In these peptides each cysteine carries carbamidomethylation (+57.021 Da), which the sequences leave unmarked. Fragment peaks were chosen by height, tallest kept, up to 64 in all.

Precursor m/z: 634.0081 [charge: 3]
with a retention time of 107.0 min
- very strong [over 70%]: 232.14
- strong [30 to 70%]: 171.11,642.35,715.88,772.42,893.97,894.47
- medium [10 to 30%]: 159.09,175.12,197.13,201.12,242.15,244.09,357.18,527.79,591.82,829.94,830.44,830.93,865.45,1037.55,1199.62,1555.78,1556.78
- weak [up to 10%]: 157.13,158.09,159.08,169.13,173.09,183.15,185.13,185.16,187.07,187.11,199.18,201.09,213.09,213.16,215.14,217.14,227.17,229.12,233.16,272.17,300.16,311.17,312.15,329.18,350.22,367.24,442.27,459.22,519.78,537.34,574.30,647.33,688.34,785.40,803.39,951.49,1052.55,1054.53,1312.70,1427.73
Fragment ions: y1 +R 175.12, y2 +G 232.14, y6 688.34, y9++ +PIR 527.79, y10++ +Q 591.82, y11++ +T 642.35, y12++ +F 715.88, y13++ +L 772.42, y14++ +D 829.94, y15++ +A 865.45, y16++ +G 893.97, b2 +LG 171.11, b3 +A 242.15, b4 +D 357.18, y1-NH3 158.09, y9-NH3 1037.55, a4 329.18, internal AD-CO 159.08, internal AD 187.07, internal DL-CO 201.12, internal DL 229.12, internal GAD 244.09, internal ADL 300.16, internal PIR 367.24, y14++ iso1 830.44, y16++ iso1 894.47
Proposed peptides:
* LGADLFTQPIRPMIDGR (99%)
Molecular formula: C84H138N24O24S
Theoretical neutral mass: 1899.0037 Da
Precursor mass error: -0.6 ppm
Bond coverage: 11 of 16
Protein: [acyl-carrier-protein] S-malonyltransferase (SPO0586, Q5LVV9)
Residues: 228-244
Species: Ruegeria pomeroyi
Residues whose order the peaks leave open: P9-R11, P12-D15

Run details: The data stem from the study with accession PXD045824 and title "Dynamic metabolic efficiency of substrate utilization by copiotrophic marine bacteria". Organisms in this study: Alteromonas macleodii and Ruegeria pomeroyi DSS-3. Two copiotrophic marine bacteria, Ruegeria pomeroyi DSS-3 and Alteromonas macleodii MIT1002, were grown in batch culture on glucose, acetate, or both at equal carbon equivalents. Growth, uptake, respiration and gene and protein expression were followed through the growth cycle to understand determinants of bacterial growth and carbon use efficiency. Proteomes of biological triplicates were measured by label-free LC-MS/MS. Sample conditions: strain: DSS-3; material: cells; medium: acetate. The protease used was trypsin. MS used: Orbitrap Fusion.